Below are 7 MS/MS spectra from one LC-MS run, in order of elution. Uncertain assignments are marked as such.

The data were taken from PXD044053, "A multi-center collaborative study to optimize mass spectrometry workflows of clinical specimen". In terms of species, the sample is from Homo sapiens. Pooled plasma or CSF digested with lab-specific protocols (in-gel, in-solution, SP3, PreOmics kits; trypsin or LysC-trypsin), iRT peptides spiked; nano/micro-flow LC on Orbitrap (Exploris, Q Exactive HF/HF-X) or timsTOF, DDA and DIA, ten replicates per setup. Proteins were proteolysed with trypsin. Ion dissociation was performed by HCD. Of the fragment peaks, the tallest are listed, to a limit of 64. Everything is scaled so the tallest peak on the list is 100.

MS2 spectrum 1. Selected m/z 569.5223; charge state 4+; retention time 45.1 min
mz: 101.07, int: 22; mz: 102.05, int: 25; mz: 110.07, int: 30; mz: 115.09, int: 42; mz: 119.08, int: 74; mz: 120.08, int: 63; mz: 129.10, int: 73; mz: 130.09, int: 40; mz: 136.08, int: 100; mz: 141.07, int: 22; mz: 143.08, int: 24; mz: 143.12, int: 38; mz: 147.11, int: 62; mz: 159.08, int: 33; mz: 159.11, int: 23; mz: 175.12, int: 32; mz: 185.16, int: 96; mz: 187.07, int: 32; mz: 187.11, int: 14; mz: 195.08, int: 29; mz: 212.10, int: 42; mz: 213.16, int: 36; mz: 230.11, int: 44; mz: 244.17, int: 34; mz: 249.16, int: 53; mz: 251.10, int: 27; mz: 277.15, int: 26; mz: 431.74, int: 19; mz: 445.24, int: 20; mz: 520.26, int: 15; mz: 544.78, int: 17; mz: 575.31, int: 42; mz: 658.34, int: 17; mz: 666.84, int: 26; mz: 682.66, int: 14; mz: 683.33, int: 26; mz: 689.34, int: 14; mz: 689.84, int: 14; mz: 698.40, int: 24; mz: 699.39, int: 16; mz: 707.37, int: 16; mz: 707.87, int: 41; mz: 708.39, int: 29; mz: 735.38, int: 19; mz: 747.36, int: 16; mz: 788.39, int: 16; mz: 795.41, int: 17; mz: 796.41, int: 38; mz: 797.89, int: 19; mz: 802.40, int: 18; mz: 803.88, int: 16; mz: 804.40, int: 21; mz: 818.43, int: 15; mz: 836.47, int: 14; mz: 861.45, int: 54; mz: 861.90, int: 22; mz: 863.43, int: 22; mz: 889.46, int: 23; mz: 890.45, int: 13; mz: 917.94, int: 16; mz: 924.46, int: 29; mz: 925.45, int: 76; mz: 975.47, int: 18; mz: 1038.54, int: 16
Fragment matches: 175.12 = y1 +R | 836.47 = y6 | 544.78 = y8^2 +HD | 666.84 = y10^2 +PF | 803.88 = y12^2 +NC(cam) | 917.94 = y14^2 +LD | 682.66 = y16^3 +PN | 230.11 = b2 +TQ | 212.10 = b2-H2O | 101.07 = immonium Q | 110.07 = immonium H | 120.08 = immonium F
Leading candidate: TQPNLDNC(cam)PFHDQPHLK(cm)R (confidence 35%); another sequence or form (confidence 65%)

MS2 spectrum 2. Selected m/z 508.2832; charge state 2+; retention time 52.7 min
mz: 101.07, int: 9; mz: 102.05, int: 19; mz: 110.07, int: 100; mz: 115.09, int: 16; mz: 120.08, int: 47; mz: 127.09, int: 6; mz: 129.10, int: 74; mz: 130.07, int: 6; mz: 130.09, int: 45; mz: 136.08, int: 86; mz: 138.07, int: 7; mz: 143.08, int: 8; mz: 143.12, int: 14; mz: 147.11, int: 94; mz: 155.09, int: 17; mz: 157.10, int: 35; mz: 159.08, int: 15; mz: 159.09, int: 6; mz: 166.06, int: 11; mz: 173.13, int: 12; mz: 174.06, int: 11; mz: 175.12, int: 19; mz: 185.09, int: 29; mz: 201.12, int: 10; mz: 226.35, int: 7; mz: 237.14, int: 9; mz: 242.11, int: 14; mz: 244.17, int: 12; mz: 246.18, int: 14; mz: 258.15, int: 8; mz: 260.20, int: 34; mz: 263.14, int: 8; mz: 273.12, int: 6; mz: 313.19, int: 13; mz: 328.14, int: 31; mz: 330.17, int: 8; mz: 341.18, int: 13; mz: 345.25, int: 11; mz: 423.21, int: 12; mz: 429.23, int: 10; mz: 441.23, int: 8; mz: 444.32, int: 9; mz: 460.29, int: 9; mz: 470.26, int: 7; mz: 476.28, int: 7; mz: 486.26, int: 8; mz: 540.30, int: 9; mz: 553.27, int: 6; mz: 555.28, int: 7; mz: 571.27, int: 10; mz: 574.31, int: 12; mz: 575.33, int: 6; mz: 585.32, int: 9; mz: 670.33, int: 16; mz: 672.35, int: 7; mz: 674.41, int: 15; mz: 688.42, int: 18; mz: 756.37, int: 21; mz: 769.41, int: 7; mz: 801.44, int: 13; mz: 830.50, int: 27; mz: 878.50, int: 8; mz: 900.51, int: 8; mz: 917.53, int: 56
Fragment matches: 147.11 = y1 +K | 260.20 = y2 +I | 476.28 = y4 +TD | 688.42 = y6 +LV | 878.50 = y7 +W(kyn) | 328.14 = b2 +HW(kyn) | 441.23 = b3 +L | 540.30 = b4 +V | 756.37 = b6 +TD | 129.10 = y1-H2O | 130.09 = y1-NH3 | 423.21 = b3-H2O | 330.17 = int TDI | 429.23 = int LVTD | 110.07 = immonium H | 159.09 = immonium W
Leading candidate: HW(kyn)LVTDIK (confidence 90%)
Formula: C47H74N12O13; Bonds covered: 6 of 7; Residues whose order the peaks leave open: T5-D6

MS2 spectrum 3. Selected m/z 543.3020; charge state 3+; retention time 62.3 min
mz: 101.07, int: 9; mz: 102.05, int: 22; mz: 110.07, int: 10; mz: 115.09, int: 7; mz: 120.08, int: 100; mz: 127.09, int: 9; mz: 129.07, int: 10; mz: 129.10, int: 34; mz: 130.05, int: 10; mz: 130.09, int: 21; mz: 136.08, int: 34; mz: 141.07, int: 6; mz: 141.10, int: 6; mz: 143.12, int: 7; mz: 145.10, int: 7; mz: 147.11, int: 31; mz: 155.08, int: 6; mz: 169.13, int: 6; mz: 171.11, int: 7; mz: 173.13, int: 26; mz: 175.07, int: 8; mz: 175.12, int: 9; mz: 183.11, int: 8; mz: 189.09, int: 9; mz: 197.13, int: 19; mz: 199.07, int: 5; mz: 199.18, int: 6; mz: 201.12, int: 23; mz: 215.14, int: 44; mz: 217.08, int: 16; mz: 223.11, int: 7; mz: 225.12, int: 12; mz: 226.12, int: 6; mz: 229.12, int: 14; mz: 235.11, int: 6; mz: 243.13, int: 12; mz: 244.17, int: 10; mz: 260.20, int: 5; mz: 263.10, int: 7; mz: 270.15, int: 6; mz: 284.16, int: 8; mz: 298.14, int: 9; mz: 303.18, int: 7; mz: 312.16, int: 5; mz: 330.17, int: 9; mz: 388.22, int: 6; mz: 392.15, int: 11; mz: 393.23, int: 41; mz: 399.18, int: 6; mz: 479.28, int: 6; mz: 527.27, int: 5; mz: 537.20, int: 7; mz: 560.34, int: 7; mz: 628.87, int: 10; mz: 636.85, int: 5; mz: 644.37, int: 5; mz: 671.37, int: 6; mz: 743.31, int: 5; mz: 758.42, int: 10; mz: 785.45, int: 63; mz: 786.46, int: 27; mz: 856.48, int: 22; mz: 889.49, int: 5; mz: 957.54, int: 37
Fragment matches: 147.11 = y1 +K | 260.20 = y2 +L | 560.34 = y4 +K(cm)N | 785.45 = y6 +PQ | 393.23 = y6^2 | 856.48 = y7 +A | 957.54 = y8 +T | 479.28 = y8^2 | 636.85 = y11^2 +DTV | 243.13 = b2 +EL | 671.37 = b6 | 129.10 = y1-H2O | 130.09 = y1-NH3 | 225.12 = b2-H2O | 102.05 = a1 | 215.14 = a2 | 270.15 = int TAP | 312.16 = int LDT-H2O | 330.17 = int LDT | 101.07 = immonium Q
Leading candidate: ELLDTVTAPQK(cm)NLK (confidence 75%); another sequence or form (confidence 25%)

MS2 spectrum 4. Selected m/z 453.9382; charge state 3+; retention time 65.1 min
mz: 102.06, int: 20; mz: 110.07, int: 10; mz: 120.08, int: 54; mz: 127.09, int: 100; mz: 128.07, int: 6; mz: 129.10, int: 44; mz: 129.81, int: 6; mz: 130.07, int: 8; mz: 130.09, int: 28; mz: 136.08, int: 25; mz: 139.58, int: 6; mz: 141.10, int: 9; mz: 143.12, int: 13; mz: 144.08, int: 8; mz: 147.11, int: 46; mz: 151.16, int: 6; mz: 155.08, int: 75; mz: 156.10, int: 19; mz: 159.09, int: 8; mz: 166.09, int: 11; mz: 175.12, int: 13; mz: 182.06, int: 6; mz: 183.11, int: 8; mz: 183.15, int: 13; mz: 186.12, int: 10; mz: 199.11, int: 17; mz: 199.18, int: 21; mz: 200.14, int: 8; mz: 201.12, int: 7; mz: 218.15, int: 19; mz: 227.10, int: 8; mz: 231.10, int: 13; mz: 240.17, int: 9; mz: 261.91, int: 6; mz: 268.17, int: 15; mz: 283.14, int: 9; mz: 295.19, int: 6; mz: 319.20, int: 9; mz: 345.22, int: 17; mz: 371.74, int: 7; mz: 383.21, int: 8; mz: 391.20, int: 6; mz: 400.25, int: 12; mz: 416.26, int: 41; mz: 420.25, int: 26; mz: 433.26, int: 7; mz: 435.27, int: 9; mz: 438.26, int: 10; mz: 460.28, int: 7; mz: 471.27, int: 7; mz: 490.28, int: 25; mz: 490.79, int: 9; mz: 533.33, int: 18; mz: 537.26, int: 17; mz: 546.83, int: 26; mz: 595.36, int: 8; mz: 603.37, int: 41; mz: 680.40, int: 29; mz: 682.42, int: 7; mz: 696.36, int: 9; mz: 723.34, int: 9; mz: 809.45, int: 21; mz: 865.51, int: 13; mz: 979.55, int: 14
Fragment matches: 147.11 = y1 +K | 218.15 = y2 +A | 319.20 = y3 +T | 420.25 = y4 +T | 533.33 = y5 +L | 865.51 = y7 +K(cam)F | 433.26 = y7^2 | 979.55 = y8 +N | 490.28 = y8^2 | 546.83 = y9^2 +L | 603.37 = y10^2 +L | 155.08 = b2 +GP | 268.17 = b3 +L | 129.10 = y1-H2O | 130.09 = y1-NH3 | 200.14 = y2-H2O | 201.12 = y2-NH3 | 127.09 = a2 | 240.17 = a3 | 120.08 = immonium F
Leading candidate: GPLLNK(cam)FLTTAK (confidence 75%); another sequence or form (confidence 25%)

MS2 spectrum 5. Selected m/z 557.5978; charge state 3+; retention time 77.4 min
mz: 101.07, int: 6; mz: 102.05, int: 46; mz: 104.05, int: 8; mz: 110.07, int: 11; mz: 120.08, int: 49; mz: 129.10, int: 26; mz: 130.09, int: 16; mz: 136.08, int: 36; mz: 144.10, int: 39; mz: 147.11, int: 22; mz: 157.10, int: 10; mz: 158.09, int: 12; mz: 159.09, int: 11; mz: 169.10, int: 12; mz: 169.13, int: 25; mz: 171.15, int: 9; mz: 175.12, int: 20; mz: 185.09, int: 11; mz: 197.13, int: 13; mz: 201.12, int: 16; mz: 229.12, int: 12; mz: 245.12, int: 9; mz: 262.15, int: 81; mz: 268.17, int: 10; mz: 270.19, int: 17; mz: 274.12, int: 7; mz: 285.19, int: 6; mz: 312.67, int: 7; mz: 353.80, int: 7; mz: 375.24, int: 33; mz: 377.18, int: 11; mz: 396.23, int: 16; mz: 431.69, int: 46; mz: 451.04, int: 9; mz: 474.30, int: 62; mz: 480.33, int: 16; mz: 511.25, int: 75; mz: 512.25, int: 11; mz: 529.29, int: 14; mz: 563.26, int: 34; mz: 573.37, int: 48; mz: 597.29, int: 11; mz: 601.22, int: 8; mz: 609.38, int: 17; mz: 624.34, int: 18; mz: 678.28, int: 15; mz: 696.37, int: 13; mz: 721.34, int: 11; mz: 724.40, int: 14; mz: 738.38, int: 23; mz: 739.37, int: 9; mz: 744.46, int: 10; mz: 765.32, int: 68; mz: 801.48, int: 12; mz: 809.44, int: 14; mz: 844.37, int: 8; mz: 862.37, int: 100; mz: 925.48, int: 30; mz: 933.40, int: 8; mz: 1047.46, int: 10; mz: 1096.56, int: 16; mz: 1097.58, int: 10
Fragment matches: 175.12 = y1 +R | 262.15 = y2 +S | 377.18 = y3 +D | 563.26 = y4 +W | 678.28 = y5 +D | 765.32 = y6 +S | 862.37 = y7 +P | 431.69 = y7^2 | 933.40 = y8 +A | 1047.46 = y9 +N | 197.13 = b2 +PV | 268.17 = b3 +A | 396.23 = b4 +Q | 511.25 = b5 +D | 624.34 = b6 +L | 738.38 = b7 +N | 158.09 = y1-NH3 | 245.12 = y2-NH3 | 844.37 = y7-H2O | 721.34 = b7-NH3 | 169.13 = a2 | 157.10 = int PS-CO | 169.10 = int AP | 185.09 = int PS | 201.12 = int DL-CO | 229.12 = int DL | 601.22 = int PSDWD | 101.07 = immonium Q | 159.09 = immonium W
Leading candidate: PVAQDLNAPSDWDSR (confidence 99%)
Formula: C71H107N21O26; Bonds covered: 13 of 14; Specificity: one end was not made by the enzyme; Residues whose order the peaks leave open: P1-V2

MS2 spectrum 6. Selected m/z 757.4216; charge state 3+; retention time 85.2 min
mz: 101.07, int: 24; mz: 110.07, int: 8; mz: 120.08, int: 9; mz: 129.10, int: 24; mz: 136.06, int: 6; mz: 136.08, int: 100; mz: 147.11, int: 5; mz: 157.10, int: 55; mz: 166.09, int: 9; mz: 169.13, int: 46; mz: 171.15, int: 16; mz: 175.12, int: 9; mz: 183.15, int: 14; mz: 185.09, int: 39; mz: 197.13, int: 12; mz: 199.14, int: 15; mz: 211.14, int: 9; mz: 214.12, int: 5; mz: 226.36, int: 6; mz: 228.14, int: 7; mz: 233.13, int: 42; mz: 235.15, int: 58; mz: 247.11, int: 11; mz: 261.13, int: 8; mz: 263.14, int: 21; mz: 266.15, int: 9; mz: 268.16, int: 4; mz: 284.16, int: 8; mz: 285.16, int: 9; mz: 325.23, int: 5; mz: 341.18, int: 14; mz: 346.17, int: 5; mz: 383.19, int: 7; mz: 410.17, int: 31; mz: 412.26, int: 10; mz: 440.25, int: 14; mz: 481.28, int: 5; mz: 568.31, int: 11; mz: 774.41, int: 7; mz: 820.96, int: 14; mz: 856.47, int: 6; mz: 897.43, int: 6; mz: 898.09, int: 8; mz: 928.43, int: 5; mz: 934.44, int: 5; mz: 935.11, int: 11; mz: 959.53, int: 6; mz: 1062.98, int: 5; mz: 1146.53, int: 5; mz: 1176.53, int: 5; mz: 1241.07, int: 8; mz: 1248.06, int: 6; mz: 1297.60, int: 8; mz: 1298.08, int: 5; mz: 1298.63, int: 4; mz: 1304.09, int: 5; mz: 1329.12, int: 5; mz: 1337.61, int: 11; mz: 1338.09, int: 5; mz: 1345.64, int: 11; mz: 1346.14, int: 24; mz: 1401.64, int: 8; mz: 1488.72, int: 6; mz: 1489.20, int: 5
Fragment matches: 175.12 = y1 +R | 774.41 = y8 | 959.53 = y9 +K(cam) | 856.47 = y16^2 | 199.14 = b2 +VV | 412.26 = b4 +VN | 820.96 = b15^2 | 171.15 = a2 | 101.07 = immonium Q | 120.08 = immonium F
Leading candidate: VVVNFAPTIQEIK(cam)SGTVTPGR (confidence 40%); another sequence or form (confidence 60%)

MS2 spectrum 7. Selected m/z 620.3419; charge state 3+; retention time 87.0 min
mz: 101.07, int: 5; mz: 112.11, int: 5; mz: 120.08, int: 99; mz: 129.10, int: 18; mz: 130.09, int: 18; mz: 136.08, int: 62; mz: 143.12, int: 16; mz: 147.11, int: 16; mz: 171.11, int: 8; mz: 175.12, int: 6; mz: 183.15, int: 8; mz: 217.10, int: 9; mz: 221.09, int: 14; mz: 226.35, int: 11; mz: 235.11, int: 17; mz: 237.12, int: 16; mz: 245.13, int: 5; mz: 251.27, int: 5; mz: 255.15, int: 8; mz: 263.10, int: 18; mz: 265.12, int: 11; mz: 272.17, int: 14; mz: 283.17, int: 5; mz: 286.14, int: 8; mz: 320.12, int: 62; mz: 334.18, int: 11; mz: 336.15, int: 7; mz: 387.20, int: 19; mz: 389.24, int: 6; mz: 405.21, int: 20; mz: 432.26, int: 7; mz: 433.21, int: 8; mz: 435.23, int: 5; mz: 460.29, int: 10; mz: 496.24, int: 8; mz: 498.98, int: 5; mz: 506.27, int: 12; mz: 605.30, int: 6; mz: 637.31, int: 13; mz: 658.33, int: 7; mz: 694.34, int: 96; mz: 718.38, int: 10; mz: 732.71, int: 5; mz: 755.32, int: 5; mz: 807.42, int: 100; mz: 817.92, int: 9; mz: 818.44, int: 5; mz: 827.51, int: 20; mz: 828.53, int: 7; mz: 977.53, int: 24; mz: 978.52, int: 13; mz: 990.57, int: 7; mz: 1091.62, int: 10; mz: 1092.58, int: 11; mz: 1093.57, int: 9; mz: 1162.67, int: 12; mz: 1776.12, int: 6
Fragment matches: 147.11 = y1 +K | 432.26 = y3 +WV | 827.51 = y6 +PK(cam)I | 990.57 = y7 +Y | 1091.62 = y8 +T | 1162.67 = y9 +A | 221.09 = b2 +YG | 334.18 = b3 +L | 807.42 = b13^2 | 129.10 = y1-H2O | 130.09 = y1-NH3 | 336.15 = int TYA | 433.21 = int ATYP | 136.08 = immonium Y
Leading candidate: YGLVTYATYPK(cam)IWVK (confidence 70%); another sequence or form (confidence 30%)